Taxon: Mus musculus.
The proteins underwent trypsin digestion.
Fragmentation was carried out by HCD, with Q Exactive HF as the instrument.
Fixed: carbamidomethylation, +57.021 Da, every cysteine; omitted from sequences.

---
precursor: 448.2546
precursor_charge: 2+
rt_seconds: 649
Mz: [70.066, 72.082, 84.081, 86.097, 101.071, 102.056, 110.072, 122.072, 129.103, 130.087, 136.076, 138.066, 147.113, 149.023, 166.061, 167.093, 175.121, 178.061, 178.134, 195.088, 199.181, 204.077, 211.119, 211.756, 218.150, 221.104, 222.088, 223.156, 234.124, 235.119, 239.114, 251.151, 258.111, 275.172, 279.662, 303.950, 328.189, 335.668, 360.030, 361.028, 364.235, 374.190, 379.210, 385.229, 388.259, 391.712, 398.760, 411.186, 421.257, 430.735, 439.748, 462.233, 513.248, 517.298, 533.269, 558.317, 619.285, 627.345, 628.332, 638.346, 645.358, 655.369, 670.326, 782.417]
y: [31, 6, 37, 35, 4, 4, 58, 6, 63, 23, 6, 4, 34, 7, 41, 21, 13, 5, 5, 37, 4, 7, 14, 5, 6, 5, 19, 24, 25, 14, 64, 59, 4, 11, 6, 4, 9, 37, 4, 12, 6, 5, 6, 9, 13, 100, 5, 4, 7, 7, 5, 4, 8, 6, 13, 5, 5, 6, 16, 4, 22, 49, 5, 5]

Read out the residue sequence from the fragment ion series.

Taking the precursor at m/z 448.2546 with its charge of 2+, we get a neutral mass of 894.495 Da.

y ions, from the C-terminus, starting at water plus a proton (19.018):
y1 147.113: +128.095 = K
y2 218.150: +71.037 = A
y3 275.172: +57.022 = G
y4 388.259: +113.087 = L/I
y5 517.298: +129.039 = E
y6 645.358: +128.060 = Q
y7 782.417: +137.059 = H
Delta (MH+ - last y): 113.08 = L/I

b series, read from the N-terminus, beginning at a proton (1.007):
b2 251.151: +250.144 = possibly H + L/I (order not shown)
b3 379.210: +128.059 = Q

The spectrum is assigned to LHQELGAK, calculated mass 894.492 Da. Note that the steps do not separate L from I.

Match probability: 0.99
Fragment matches: [(147.113, "y1"), (218.150, "y2"), (275.172, "y3"), (388.259, "y4"), (517.298, "y5"), (645.358, "y6"), (782.417, "y7"), (391.712, "y7(2+)"), (251.151, "b2"), (379.210, "b3"), (129.103, "y1-H2O"), (130.087, "y1-NH3"), (627.345, "y6-H2O"), (628.332, "y6-NH3"), (223.156, "a2"), (84.081, "K-NH3 immonium"), (86.097, "L/I immonium"), (101.071, "Q immonium"), (102.056, "E immonium"), (110.072, "H immonium")]